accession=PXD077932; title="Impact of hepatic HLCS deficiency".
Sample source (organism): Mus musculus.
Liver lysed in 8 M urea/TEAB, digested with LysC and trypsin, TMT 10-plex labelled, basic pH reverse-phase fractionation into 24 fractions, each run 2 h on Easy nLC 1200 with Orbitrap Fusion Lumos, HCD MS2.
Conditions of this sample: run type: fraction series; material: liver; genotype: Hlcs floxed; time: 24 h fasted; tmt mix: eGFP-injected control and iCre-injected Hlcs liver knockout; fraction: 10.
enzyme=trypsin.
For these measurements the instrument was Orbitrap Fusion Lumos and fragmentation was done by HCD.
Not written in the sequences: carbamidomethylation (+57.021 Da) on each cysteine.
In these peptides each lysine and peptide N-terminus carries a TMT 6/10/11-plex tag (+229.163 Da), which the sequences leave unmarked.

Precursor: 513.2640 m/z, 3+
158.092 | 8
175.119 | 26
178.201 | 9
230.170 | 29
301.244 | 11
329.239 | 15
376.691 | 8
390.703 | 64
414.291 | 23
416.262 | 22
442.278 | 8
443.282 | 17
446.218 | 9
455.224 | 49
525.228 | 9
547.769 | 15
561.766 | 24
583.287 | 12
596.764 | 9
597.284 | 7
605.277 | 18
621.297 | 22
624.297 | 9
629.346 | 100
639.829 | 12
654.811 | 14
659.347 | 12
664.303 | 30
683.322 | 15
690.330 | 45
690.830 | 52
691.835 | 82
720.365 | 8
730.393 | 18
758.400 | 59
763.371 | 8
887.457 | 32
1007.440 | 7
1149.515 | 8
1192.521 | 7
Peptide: unknown
Neutral mass: 1536.770 Da